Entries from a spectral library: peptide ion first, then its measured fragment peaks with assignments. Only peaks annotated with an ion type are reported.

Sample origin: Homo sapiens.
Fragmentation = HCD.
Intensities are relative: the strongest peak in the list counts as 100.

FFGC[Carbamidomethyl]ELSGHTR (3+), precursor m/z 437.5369
(102.056, 5) Imm-E,
(110.072, 7) Imm-H,
(120.082, 100) Imm-F,
(133.044, 3) Imm-C(cam),
(158.093, 2) y1-NH3,
(175.120, 12) y1,
(177.103, 2) internal FG-CO,
(190.066, 3) internal GC[Carbamidomethyl]-CO,
(201.124, 2) internal LS,
(205.098, 2) internal FG,
(218.061, 8) internal GC[Carbamidomethyl],
(262.087, 2) internal C[Carbamidomethyl]E-CO,
(267.151, 17) a2,
(276.169, 4) y2,
(290.082, 4) internal C[Carbamidomethyl]E,
(295.146, 2) b2,
(347.104, 7) internal GC[Carbamidomethyl]E,
(365.131, 2) internal FGC[Carbamidomethyl],
(391.203, 3) y7-H2O++,
(403.164, 2) internal C[Carbamidomethyl]EL,
(413.228, 3) y3,
(470.250, 10) y4,
(480.224, 3) y8++,
(508.735, 5) y9++,
(557.282, 29) y5,
(670.367, 16) y6,
(781.399, 3) y7-H2O,
(799.410, 14) y7,
(1016.462, 2) y9
How sure: near certain, 99%

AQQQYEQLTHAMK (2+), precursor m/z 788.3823
(110.072, 12) Imm-H,
(136.076, 11) Imm-Y,
(147.113, 21) y1,
(183.077, 49) b2-NH3,
(200.103, 100) b2,
(209.102, 13) internal HA,
(239.113, 19) internal TH,
(257.123, 30) internal QQ,
(278.153, 16) y2,
(311.134, 14) b3-NH3,
(328.159, 23) b3,
(349.191, 19) y3,
(456.218, 17) b4,
(486.250, 52) y4,
(587.298, 71) y5,
(679.830, 20) y11-H2O++,
(680.325, 92) y11-NH3++,
(688.833, 20) y11++,
(700.380, 28) y6,
(957.483, 90) y8,
(1120.538, 88) y9,
(1231.578, 29) y10-NH3,
(1248.607, 24) y10,
(1359.647, 45) y11-NH3,
(1376.655, 20) y11
How sure: near certain, 99%

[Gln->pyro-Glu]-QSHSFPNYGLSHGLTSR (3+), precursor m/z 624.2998
(136.076, 36) Imm-Y,
(175.119, 13) y1,
(212.104, 24) internal PN,
(225.099, 12) internal SH,
(308.135, 23) a3,
(318.119, 6) b3-H2O,
(335.685, 37) y6++,
(336.130, 51) b3,
(363.197, 12) y3,
(375.167, 6) internal PNY,
(379.202, 24) y7++,
(395.167, 17) a4,
(405.151, 47) b4-H2O,
(423.163, 48) b4,
(533.305, 85) y5,
(542.233, 18) a5,
(545.787, 17) y10++,
(552.219, 47) b5-H2O,
(570.232, 48) b5,
(618.293, 19) precursor-H2O+++,
(642.328, 6) y12-H2O++,
(642.819, 12) y12-NH3++,
(651.334, 100) y12++,
(670.365, 59) y6,
(724.869, 22) y13++,
(725.371, 23) y13++ isotope,
(757.394, 63) y7,
(768.383, 6) y14++,
(781.328, 23) b7,
(870.486, 14) y8,
(927.505, 37) y9,
(1001.410, 24) b9,
(1090.569, 19) y10,
(1114.502, 6) b10,
(1204.605, 8) y11
How sure: near certain, 99%

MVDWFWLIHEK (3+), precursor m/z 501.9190
(102.055, 16) Imm-E,
(104.053, 49) Imm-M,
(110.072, 20) Imm-H,
(120.081, 50) Imm-F,
(129.102, 27) y1-H2O,
(130.086, 12) y1-NH3,
(147.113, 22) y1,
(159.092, 95) Imm-W,
(203.121, 100) a2,
(231.116, 15) b2,
(251.150, 13) internal IH,
(258.145, 16) y2-H2O,
(267.109, 23) internal HE,
(274.119, 59) internal DW-CO,
(276.155, 18) y2,
(302.114, 50) internal DW,
(306.161, 14) internal WF-CO,
(334.155, 17) internal WF,
(346.143, 16) b3,
(364.234, 13) internal LIH,
(380.193, 12) internal IHE,
(395.204, 7) y3-H2O,
(401.182, 11) internal VDW,
(413.214, 66) y3,
(447.239, 6) internal FWL,
(449.182, 16) internal DWF,
(493.279, 8) internal LIHE,
(526.299, 43) y4,
(550.314, 7) internal WLIH,
(639.382, 45) y5,
(825.461, 49) y6,
(972.530, 35) y7
How sure: near certain, 99%